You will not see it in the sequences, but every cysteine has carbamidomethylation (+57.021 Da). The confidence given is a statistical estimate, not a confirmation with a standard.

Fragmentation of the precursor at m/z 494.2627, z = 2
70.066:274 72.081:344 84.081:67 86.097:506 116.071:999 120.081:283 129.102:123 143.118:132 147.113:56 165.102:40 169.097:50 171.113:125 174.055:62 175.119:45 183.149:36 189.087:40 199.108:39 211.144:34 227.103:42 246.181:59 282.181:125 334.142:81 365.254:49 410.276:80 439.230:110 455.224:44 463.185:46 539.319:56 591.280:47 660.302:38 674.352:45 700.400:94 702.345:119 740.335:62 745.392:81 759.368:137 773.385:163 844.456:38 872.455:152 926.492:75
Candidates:
1. VAM(+31.99)EKPAIP (0.90)
Mods: dioxidation on M3
Chemical formula: C43H74N10O14S
Calculated mass: 986.5107 Da
Share of listed intensity explained: 65%
Bond coverage: 6 of 8
Source protein: Uncharacterized protein (NCAV_0491, A0A2K5APX5)
Protein positions: 78-86
Species: Candidatus Nitrosocaldus
Precursor neutral mass: 986.511 Da
Interpreted peaks: {"imm(P)": 70.07, "imm(V)": 72.08, "imm(K-NH3)": 84.08, "imm(L/I)": 86.10, "y1": 116.07, "a2": 143.12, "int PA": 169.10, "b2": 171.11, "y2-H2O": 211.14, "y3-H2O": 282.18, "b3": 334.14, "int KPAI": 410.28, "b4": 463.19, "b5": 591.28, "b7": 759.37, "a8": 844.46, "b8": 872.46}

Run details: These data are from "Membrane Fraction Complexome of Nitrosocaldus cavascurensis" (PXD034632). Origin (species): Candidatus Nitrosocaldus cavascurensis. The study investigates the subunit composition of the archaeal ammonia monooxygenase (AMO) complex using blue-native PAGE complexome profiling of membrane protein complexes. This dataset covers the thermophilic ammonia-oxidizing archaeon Nitrosocaldus cavascurensis, grown as a bioreactor batch culture; selected gel bands from one membrane preparation were analysed by mass spectrometry. Sample conditions: material: cell membrane fraction; medium: freshwater medium with 1 mM ammonium chloride and 1 mM pyruvate; setting: bioreactor batch culture at 68 °C, pH 7.0; extract: n-dodecyl-beta-D-maltoside solubilized membrane proteins, blue-native PAGE gel bands. Protein cleavage by trypsin. The mass spectrometer was Q Exactive HF. Charge deconvolution was applied to those fragments whose charge was readable.